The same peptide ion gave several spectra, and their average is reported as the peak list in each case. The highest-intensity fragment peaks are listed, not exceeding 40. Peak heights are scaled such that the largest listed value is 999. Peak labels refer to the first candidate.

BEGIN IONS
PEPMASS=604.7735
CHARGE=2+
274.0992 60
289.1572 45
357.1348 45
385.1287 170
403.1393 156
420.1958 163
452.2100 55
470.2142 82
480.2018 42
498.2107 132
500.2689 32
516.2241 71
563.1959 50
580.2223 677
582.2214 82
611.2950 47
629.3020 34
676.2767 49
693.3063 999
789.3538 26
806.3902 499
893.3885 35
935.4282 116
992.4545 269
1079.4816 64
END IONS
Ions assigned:
* 274.0992 = b3
* 289.1572 = y2
* 385.1287 = b4-18
* 403.1393 = b4
* 420.1958 = y3
* 498.2107 = b5-18
* 516.2241 = b5
* 563.1959 = y4-17
* 580.2223 = y4
* 611.2950 = b6-18
* 629.3020 = b6
* 676.2767 = y5-17
* 693.3063 = y5
* 806.3902 = y6
* 935.4282 = y7
* 992.4545 = y8
* 1079.4816 = y9
Proposed sequence: ESGEILC[+57.0215]MNR (confidence 0.99)
Molecular formula: C47H81N15O18S2 | Explained intensity: 90% | Stretches of unproven order: N9-R10

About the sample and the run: This one is from Zea mays. Tandem mass spectra were obtained by CID.